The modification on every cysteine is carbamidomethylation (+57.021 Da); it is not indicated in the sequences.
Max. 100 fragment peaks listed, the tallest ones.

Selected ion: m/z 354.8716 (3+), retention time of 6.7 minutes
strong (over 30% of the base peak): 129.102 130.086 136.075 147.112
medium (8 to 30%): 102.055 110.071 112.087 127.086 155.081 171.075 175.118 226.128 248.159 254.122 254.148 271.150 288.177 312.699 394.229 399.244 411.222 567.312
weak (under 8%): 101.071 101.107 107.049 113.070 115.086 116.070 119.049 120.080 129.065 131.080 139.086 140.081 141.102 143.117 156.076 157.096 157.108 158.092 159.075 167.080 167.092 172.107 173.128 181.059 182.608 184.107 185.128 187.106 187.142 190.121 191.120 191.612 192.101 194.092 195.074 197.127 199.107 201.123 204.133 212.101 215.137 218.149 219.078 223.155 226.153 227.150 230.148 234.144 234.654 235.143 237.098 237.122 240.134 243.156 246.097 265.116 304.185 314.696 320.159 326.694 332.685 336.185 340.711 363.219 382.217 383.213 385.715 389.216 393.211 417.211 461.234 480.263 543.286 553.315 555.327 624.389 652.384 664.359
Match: KNKPGVYTR
Match probability: 35%
Runners-up: another sequence or form (65%)
Precursor neutral mass: 1061.593 Da
Peak annotations:
ion	m/z
y1+	175.118
b4++	234.654
b6+	624.389
b6++	312.699
b7++	394.229
y1-NH3+	158.092
b2-H2O++	113.070
b6-NH3++	304.185
b7-NH3++	385.715
a1+	101.107
imm R-NH3	112.087
imm Y	136.075

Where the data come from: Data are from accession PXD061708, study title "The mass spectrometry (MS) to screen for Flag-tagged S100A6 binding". Organism(s): Homo sapiens. HEK-293T lysates (NP-40 buffer) immunoprecipitated with anti-Flag and protein A/G magnetic beads; eluate run on 15% SDS-PAGE, Coomassie-stained band excised, in-gel digested, LC-MS/MS on Q Exactive. Conditions of this sample: strain: HEK-293T; material: cell lysate; treatment: anti-Flag pull-down of Flag-S100A6; genotype: overexpression of Flag-S100A6; extract: anti-Flag immunoprecipitate, SDS-PAGE gel band. Peptides were generated by digestion with trypsin. Spectra from Q Exactive, fragmentation method HCD.